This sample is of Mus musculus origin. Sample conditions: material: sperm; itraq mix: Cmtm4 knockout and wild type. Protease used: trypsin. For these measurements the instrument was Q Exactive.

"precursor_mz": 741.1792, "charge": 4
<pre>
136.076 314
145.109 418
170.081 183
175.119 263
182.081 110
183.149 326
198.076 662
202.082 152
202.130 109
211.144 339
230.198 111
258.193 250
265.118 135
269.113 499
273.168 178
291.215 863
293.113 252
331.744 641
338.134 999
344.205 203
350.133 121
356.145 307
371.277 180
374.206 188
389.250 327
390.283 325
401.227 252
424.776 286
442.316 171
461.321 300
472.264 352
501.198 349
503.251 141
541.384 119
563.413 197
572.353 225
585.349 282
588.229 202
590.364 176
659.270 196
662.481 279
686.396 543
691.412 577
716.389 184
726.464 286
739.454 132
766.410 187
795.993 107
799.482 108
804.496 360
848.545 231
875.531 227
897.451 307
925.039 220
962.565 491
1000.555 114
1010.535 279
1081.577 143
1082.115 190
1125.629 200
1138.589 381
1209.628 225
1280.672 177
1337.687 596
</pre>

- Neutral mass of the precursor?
  The neutral mass is 2960.688 Da, from (m/z − 1.00728) × 4.

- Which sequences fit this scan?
  [iTRAQ4plex]-IISNNLSNIEELK[iTRAQ4plex]EIDADVK[iTRAQ4plex]K[iTRAQ4plex]
ID confidence: high, 99%

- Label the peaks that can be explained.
  291.215 is y1 +K[iTRAQ4plex], 563.413 is y2 +K[iTRAQ4plex], 662.481 is y3 +V, 331.744 is y3(2+), 848.545 is y5 +AD, 424.776 is y5(2+), 739.454 is y9(2+), 795.993 is y10(2+) +L, 925.039 is y12(2+) +EE, 1082.115 is y15(2+) +SNI, 258.193 is b1 +[iTRAQ4plex]-I, 371.277 is b2 +I, 572.353 is b4 +SN, 686.396 is b5 +N, 799.482 is b6 +L, 1000.555 is b8 +SN, 230.198 is a1, 145.109 is whole tag

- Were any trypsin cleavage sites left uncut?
  2; cleavage was missed after K13 and K20.